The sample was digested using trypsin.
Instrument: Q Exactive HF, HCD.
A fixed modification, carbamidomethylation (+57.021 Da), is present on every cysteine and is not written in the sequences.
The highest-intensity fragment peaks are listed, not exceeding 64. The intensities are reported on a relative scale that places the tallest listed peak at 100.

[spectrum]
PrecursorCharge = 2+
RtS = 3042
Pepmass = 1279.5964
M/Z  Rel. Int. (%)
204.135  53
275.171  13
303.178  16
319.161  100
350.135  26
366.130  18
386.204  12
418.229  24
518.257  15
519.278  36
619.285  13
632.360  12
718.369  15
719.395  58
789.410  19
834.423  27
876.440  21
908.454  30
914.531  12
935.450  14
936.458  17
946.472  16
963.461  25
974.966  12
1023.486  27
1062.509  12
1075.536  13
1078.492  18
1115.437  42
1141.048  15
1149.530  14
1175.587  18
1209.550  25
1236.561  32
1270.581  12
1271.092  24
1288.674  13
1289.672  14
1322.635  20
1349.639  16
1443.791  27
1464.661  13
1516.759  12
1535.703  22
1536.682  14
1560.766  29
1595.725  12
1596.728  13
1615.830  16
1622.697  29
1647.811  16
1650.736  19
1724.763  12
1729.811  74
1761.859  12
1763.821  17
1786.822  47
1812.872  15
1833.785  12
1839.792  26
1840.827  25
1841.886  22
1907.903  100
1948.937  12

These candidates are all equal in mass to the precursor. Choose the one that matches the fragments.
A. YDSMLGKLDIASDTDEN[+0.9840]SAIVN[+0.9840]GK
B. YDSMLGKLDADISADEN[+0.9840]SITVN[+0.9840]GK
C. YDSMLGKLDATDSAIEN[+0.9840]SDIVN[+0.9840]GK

YDSMLGKLDADISADEN[+0.9840]SITVN[+0.9840]GK, option B.

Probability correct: 0.99
Marked peaks:
319.161,y3
719.395,y7
204.135,y2
519.278,y5
1236.561,y12
908.454,b8
834.423,y8
1023.486,b9
1839.792,b17
963.461,y9
1209.550,b11
418.229,y4
1271.092,parent-NH3(2+)
1535.703,y15
1322.635,b12
1650.736,y16
1078.492,y10
366.130,b3
1763.821,y17
1349.639,y13
946.472,y18(2+)
1149.530,y11
1464.661,y14
1596.728,b15 iso1
1595.725,b15
1948.937,y19
632.360,y6
974.966,y19(2+)
1724.763,b16
1270.581,parent-H2O(2+)